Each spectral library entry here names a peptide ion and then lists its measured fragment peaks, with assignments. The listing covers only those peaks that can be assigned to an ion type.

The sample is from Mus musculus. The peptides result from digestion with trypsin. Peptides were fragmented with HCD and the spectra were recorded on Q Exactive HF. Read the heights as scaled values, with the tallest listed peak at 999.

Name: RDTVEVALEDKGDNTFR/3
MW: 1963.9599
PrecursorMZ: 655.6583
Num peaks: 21
175.12 388 y1
244.13 154 int. DK
419.21 196 y7^2
476.73 236 y8^2
537.28 299 y4
601.30 615 b5
649.66 129 parent-18^3
649.99 186 parent-17^3
700.36 428 b6
709.33 999 y6
771.40 769 b7
837.42 364 y7
884.48 320 b8
952.45 565 y8
1013.53 361 b9
1063.48 154 y9-18
1081.49 335 y9
1128.54 308 b10
1194.56 146 y10
1346.66 171 y12-18
1347.66 206 y12-17
Posterior probability: 99%

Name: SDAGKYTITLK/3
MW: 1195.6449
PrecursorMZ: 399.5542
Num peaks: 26
84.08 320 K-17 immonium
86.10 999 L/I immonium
129.07 29 int. AG
129.10 773 y1-18
130.09 192 y1-17
136.08 139 Y immonium
147.11 331 y1
175.07 252 a2
186.12 177 int. GK
187.14 82 int. TI-28
197.13 29 int. TI-18
203.07 223 b2
215.14 53 int. TI
260.20 156 y2
361.24 161 y3
420.22 39 int. AGKY
425.26 31 y7-17^2
462.28 99 y8^2
474.33 69 y4
479.25 27 int. YTIT
488.79 31 y9-18^2
497.80 141 y9^2
555.31 54 y10^2
575.38 117 y5
720.43 33 y6-18
738.44 288 y6
Posterior probability: 99%

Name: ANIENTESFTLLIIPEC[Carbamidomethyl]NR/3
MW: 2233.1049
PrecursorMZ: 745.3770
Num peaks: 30
169.06 36 b2-17
175.12 69 y1
186.09 135 b2
187.14 26 int. TL-28
199.18 51 int. LL-28
215.14 143 int. TL
227.17 49 int. LL
299.17 48 b3
338.15 142 y5^2
387.14 23 int. PEC[Carbamidomethyl]
432.17 24 y3-17
449.19 82 y3
578.23 49 y4
643.31 24 b6
658.26 62 y5-17
675.29 999 y5
754.34 25 b7-18
755.32 27 b7-17
788.37 324 y6
841.37 24 b8-18
901.45 304 y7
1014.54 109 y8
1089.48 106 b10-18
1107.49 50 b10
1127.62 36 y9
1202.57 65 b11-18
1203.57 65 b11-18 iso1
1220.57 55 b11
1316.64 28 b12-17
1333.66 31 b12
Posterior probability: 99%

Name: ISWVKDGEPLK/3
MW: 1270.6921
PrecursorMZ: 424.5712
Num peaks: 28
102.05 93 E immonium
129.10 999 y1-18
130.09 348 y1-17
147.11 502 y1
159.09 358 W immonium
173.13 433 a2
183.15 164 int. PL-28
201.12 296 b2
211.14 96 int. PL
228.17 104 int. VK
244.13 76 int. KD
246.12 658 int. SW-28
260.20 110 y2
274.12 974 int. SW
357.25 647 y3
373.19 104 int. SWV
393.72 169 y7^2
430.19 154 int. KDGE
443.25 170 y8^2
536.30 262 y9^2
543.31 333 y5
570.81 64 y10-18^2
579.81 840 y10^2
640.33 123 y6-18
658.34 563 y6
786.44 929 y7
885.50 682 y8
1012.51 73 b9
Posterior probability: 99%

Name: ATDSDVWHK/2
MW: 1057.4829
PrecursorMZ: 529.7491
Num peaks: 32
74.06 206 T immonium
84.08 795 K-17 immonium
101.11 81 K immonium
110.07 302 H immonium
129.10 410 y1-18
130.09 220 y1-17
145.10 999 a2
147.11 360 y1
155.08 347 b2-18
173.09 746 b2
189.09 66 int. TD-28
199.07 61 int. TD-18
217.08 217 int. TD
266.16 204 y2-18
270.11 270 b3-18
284.17 520 y2
288.12 121 b3
324.15 196 int. WH
386.19 168 y6^2
417.16 111 int. DSDV
419.14 67 int. TDSD
434.70 60 y7-18^2
443.71 197 y7^2
470.25 358 y3
485.23 96 y8-18^2
494.23 260 y8^2
520.75 108 parent-18^2
569.32 229 y4
684.34 348 y5
771.38 419 y6
868.39 113 y7-18
886.40 632 y7
Posterior probability: 99%

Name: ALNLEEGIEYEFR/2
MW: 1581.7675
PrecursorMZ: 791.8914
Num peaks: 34
120.08 41 F immonium
136.08 33 Y immonium
157.13 428 a2
158.09 29 y1-17
175.12 124 y1
185.13 375 b2
200.14 271 int. LN-28
215.14 54 int. LE-28
228.13 327 int. LN
243.13 44 int. LE
299.17 718 b3
305.16 35 y2-17
322.19 243 y2
341.22 31 int. LNL
357.18 102 int. NLE
384.26 119 a4
412.26 121 b4
451.23 99 y3
524.27 43 b5-17
541.30 37 b5
597.26 34 y4-17
614.29 286 y4
725.32 41 y5-18
727.36 30 b7
743.33 393 y5
856.42 167 y6
913.44 899 y7
1024.47 127 y8-18
1042.48 943 y8
1153.51 144 y9-18
1171.52 999 y9
1284.61 318 y10
1381.63 75 y11-17
1398.65 230 y11
Posterior probability: 99%